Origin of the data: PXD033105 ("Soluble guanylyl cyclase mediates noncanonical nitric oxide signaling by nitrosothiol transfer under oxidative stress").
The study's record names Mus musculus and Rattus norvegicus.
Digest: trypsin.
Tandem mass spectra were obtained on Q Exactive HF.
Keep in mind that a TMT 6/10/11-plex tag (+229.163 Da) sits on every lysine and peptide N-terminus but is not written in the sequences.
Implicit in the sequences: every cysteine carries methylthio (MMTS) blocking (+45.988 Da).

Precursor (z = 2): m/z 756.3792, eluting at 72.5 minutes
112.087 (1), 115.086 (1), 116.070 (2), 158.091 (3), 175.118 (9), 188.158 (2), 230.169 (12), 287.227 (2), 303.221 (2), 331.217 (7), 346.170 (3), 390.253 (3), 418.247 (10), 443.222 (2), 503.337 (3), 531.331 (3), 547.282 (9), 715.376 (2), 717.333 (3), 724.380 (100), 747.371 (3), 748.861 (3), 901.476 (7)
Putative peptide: TSLM[Oxidation]SAESPTSR (99%)
Modified residues: oxidation on M4
Calculated monoisotopic mass: 1510.7500 Da
Precursor error: -4.1 ppm
Intensity explained: 90%
Bond coverage: 5 of 11
Precursor neutral mass: 1510.744 Da
Residues whose order the peaks leave open: M4-E7, S8-S11
Marked peaks:
724.380	precursor-CH4SO²⁺
230.169	intact tag
418.247	b2
547.282	y5
175.118	y1
331.217	b1
901.476	b7-CH4SO
158.091	y1-NH3
531.331	b3
503.337	a3
390.253	a2
346.170	y3-NH3
443.222	y4-NH3
303.221	a1
112.087	immonium R-NH3